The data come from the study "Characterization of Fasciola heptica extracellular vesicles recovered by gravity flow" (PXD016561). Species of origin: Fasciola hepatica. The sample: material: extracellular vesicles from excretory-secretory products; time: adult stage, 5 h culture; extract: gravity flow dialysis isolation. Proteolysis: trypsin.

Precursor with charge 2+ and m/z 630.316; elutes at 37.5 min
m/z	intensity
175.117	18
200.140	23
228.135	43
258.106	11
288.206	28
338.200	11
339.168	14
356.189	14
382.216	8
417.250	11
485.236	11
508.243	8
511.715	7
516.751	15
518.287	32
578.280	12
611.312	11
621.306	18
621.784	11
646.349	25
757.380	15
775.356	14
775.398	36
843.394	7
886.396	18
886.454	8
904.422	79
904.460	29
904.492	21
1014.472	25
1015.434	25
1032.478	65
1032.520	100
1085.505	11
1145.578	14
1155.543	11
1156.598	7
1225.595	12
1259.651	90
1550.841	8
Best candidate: NLQEEQTEIR
Est. probability: 99%
Other possibilities: none
PTMs: none
Elemental formula: C51H86N16O21
Intensity explained: 57%
Peak assignments: 904.422 y7, 1032.478 y8, 228.135 b2, 775.398 y6, 518.287 y4, 288.206 y2, 646.349 y5, 1014.472 y8-H2O, 200.140 a2, 175.117 y1, 621.306 prec-H2O++, 757.380 y6-H2O, 516.751 y8++, 339.168 b3-NH3, 356.189 b3, 1145.578 y9, 485.236 b4, 258.106 int(QE), 417.250 y3, 1085.505 b9, 508.243 y8-NH3++, 843.394 b7